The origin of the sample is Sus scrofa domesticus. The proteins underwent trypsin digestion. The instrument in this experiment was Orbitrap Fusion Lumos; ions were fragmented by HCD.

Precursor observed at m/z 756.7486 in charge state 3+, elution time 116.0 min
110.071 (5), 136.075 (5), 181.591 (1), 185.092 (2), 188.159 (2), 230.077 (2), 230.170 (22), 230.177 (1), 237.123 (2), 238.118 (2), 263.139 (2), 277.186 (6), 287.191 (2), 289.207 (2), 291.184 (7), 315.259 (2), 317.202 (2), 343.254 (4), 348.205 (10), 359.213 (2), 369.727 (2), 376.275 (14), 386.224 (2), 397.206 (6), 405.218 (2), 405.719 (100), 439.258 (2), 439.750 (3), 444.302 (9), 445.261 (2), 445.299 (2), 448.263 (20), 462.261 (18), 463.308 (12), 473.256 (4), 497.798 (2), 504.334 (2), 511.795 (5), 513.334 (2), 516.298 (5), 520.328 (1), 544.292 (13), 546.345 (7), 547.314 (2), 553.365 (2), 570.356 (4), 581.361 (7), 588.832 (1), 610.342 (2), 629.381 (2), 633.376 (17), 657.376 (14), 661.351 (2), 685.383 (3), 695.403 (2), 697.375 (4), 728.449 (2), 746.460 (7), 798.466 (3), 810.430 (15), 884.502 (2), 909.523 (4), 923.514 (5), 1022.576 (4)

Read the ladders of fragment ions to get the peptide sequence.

A neutral mass of 2267.224 Da follows from the precursor at m/z 756.7486 with charge 3+.

y ladder from the C-terminus, baseline water + proton = 19.018:
y1 376.275: +357.257 = K(+229.16)
y2 463.308: +87.033 = S
y3 610.342: +147.034 = M(+15.99)
y4 697.375: +87.033 = S
Last y -> MH+ (whole peptide): 1570.86 = an open gap

b series read N-terminus first; origin at a proton (1.007):
b1 343.254: +342.247 = L/I with the terminal +229.16
b2 444.302: +101.048 = T
b3 581.361: +137.059 = H
b4 695.403: +114.042 = N
b5 810.430: +115.027 = D
b6 923.514: +113.084 = L/I
b7 1022.576: +99.062 = V

Given the precursor mass, the b ion at 1022.576 and the y ion at 697.375 break bonds that are 549.29 apart: an open gap

From these steps alone: [+229.1629]-LTHNDLV[549.29]SM[+15.9949]SK[+229.1629]. L stands for leucine or isoleucine, which have the same mass.

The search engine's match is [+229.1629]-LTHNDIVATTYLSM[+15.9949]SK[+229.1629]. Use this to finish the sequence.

- ATTYL: calculated 549.280, observed 549.29
Total: 2267.224 Da calculated, 2267.224 Da from the precursor.

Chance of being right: 99%
Peaks accounted for:
376.275	y(1)
463.308	y(2)
610.342	y(3)
697.375	y(4)
343.254	b(1)
444.302	b(2)
581.361	b(3)
291.184	b(3)++
695.403	b(4)
348.205	b(4)++
810.430	b(5)
405.719	b(5)++
923.514	b(6)
462.261	b(6)++
1022.576	b(7)
511.795	b(7)++
547.314	b(8)++
445.299	y(2)-H2O
546.345	y(3)-CH4SO
633.376	y(4)-CH4SO
746.460	y(5)-CH4SO
909.523	y(6)-CH4SO
397.206	b(5)-NH3++
588.832	b(9)-H2O++
315.259	a(1)
553.365	a(3)
230.077	internal ND
110.071	Imm-H
136.075	Imm-Y
230.170	whole tag